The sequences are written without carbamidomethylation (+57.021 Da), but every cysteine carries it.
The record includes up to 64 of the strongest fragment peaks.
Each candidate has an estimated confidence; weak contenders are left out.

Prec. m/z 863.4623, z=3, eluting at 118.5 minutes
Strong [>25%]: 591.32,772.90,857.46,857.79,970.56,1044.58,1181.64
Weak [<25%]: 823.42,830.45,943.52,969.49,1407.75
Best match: WRNPETGKPELVHTLNGSGLAVGR
P(correct): 60%
Precursor neutral mass: 2587.365 Da
Annotated peaks: {"591.32": "y12^2+", "772.90": "b13^2+", "823.42": "b14^2+", "830.45": "y9", "857.46": "p-18^3+", "857.79": "p-17^3+", "943.52": "y10", "969.49": "b8", "1044.58": "y11", "1181.64": "y12", "1407.75": "b12"}

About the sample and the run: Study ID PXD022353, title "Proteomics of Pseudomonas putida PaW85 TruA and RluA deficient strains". Species: Pseudomonas putida KT2440. Recorded for this sample: strain: PaW85 (KT2440 isogenic); material: whole cells; genotype: wild type; medium: M9 glucose + casamino acids; time: mid-log phase. Cleavage enzyme: trypsin. The instrument was LTQ Orbitrap XL.